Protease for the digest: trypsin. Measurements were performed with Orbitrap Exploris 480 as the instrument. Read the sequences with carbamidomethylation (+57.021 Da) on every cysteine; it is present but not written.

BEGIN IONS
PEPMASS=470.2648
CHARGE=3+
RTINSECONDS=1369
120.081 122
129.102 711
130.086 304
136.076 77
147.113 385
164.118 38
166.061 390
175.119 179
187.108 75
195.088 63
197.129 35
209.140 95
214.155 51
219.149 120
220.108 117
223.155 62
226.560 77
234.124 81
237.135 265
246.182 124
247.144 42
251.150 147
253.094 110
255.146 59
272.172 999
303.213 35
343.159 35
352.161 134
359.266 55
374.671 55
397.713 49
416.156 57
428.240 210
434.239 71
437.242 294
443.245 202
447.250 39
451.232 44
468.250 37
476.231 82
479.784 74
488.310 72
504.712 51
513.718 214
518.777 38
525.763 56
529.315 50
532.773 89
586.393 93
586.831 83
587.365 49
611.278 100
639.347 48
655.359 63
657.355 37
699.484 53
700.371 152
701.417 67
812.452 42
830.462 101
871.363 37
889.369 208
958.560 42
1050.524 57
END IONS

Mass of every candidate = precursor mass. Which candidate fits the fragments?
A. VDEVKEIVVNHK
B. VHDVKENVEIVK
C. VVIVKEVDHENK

B fits best.

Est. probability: 99%
What each peak is: 129.102 = y1-H2O, 130.086 = y1-NH3, 147.113 = y1, 209.140 = a2, 237.135 = b2, 246.182 = y2, 343.159 = ENV internal, 352.161 = b3, 359.266 = y3, 437.242 = y11+++, 451.232 = b4, 479.784 = y8++, 488.310 = y4, 525.763 = b9++, 529.315 = y9++, 586.831 = y10++, 655.359 = y11++, 701.417 = y6, 812.452 = y7-H2O, 830.462 = y7, 958.560 = y8, 1050.524 = b9